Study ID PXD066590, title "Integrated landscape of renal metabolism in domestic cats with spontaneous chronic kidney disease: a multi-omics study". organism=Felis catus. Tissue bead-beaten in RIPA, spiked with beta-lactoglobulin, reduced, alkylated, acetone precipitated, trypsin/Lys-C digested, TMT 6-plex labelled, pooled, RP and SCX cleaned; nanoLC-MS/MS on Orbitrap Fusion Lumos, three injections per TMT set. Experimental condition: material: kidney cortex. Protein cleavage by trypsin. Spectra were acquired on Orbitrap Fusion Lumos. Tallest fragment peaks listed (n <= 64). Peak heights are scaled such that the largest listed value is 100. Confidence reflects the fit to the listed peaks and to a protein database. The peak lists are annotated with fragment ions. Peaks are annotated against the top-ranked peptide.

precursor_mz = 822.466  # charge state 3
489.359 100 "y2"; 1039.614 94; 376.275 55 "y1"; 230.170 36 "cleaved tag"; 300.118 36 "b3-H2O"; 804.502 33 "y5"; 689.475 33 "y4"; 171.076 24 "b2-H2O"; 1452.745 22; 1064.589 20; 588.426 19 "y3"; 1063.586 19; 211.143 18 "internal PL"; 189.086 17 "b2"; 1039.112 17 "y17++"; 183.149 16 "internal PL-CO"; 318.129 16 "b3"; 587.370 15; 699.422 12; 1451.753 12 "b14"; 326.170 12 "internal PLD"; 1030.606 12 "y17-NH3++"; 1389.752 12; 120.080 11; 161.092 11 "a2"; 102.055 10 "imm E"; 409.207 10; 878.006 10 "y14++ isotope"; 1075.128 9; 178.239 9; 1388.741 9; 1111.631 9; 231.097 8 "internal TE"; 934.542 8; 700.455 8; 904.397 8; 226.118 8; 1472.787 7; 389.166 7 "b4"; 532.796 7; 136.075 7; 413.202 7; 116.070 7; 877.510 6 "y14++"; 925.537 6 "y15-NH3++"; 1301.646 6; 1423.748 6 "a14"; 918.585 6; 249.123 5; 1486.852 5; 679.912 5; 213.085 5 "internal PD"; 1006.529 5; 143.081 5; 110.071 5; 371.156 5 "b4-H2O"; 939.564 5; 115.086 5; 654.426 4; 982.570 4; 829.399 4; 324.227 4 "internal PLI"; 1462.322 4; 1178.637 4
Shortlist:
* STEAPLIIRPDSGNPLDTVLK[+229.1629] (0.99)
Modified residues: a TMT 6/10/11-plex tag on K21 | Molecular formula: C106[13C]4H186N27[15N]O35 | Theoretical neutral mass: 2464.3740 Da | Intensity explained: 58% | Cleavages seen: 10 of 20 | From protein: Nicotinamide phosphoribosyltransferase (NAMPT, A0ABI7XB65) | Measured neutral mass: 2464.376 Da | Order not shown by the fragments: S1-T2, P5-I7, I8-N14, P15-L16